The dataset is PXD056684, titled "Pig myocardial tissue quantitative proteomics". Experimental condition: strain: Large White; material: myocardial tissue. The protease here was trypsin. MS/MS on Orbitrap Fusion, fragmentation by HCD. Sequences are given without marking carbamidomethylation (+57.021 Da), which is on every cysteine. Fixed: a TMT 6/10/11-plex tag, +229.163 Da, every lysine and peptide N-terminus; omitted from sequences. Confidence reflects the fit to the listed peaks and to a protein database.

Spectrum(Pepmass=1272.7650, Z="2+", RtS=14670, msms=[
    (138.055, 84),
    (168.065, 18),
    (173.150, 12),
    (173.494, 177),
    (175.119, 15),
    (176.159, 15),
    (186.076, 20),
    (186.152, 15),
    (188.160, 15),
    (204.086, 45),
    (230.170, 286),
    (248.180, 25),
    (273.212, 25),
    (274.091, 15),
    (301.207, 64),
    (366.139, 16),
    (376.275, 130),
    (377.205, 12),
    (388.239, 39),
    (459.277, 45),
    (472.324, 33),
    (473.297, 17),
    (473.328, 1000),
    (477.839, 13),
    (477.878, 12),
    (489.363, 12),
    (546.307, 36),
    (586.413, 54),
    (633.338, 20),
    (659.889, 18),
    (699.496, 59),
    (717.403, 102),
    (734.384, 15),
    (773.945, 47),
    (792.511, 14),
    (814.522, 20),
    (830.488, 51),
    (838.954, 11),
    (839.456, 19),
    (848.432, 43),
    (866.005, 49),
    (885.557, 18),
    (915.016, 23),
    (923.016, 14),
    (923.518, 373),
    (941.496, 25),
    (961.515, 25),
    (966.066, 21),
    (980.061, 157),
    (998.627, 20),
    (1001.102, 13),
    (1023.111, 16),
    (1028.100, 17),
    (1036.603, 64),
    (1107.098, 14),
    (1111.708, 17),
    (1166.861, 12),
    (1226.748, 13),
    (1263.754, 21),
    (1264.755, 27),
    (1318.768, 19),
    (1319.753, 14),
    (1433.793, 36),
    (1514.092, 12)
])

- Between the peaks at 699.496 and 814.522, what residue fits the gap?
  The two peaks differ by 115.026; this matches aspartate (D), residue mass 115.027.

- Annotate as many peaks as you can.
  y1+: 376.275
y2+: 473.328
y3+: 586.413
y4+: 699.496
y5+: 814.522
y6+: 885.557
y9+: 1226.748
y10++: 792.511
b1+: 301.207
b2+: 388.239
b3+: 459.277
b4+: 546.307
b5+: 633.338
b6+: 734.384
b7+: 848.432
b8+: 961.515
b9+: 1318.768
b9++: 659.889
b10+: 1433.793
b10++: 717.403
b11++: 773.945
b12++: 830.488
b13++: 866.005
b14++: 923.518
b15++: 980.061
b16++: 1036.603
a1+: 273.212
precursor-H2O++: 1263.754
cleaved tag: 230.170

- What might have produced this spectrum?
  ASASSTNLKDILADLIPK
Confidence: 99%

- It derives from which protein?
  Citrate synthase, mitochondrial (CS, P00889), residues 26 to 43; the same sequence is also encoded elsewhere (other genes: 5).

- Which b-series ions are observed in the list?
  b1, b2, b3, b4, b5, b6, b7, b8, b9, b10, b11, b12, b13, b14, b15 and b16.